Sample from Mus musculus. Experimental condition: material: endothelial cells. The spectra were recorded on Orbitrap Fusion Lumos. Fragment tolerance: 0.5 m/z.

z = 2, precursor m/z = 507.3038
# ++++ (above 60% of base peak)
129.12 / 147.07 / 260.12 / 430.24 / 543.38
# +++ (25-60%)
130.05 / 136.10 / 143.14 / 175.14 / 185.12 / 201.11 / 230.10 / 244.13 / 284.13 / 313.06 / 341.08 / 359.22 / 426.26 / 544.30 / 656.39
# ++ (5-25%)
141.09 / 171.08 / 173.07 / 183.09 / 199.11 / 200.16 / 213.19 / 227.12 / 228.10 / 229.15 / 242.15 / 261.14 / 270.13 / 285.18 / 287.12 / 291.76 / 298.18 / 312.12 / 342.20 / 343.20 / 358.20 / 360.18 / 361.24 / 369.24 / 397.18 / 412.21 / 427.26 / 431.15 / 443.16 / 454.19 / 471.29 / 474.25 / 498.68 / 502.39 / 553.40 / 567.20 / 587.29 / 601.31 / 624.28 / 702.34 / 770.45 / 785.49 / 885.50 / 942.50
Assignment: not identified